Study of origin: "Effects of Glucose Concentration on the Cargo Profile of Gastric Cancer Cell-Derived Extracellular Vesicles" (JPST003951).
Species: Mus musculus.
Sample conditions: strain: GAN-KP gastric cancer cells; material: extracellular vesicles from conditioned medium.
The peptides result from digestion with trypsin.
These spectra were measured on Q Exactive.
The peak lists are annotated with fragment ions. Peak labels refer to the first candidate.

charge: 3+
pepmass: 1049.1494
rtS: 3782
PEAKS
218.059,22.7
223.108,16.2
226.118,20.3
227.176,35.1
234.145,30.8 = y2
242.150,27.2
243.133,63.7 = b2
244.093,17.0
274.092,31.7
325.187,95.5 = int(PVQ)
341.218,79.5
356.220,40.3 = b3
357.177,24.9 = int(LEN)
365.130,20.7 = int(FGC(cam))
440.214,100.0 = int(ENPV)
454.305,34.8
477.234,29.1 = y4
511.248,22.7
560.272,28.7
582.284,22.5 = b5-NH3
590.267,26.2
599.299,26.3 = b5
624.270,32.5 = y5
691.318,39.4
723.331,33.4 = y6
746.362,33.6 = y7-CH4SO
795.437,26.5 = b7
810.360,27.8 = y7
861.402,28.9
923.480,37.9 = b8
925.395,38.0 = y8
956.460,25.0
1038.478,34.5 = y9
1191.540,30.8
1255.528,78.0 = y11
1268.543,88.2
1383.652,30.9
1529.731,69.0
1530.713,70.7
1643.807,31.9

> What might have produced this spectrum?
ELLENPVQPINDMSYFGC(cam)LDSVM(ox)ENSK
Posterior probability: 0.99

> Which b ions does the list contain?
b2, b3, b5, b7 and b8.

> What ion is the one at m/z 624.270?
Identity of m/z 624.270: y5 - the last 5 residues (MENSK), charge 1+.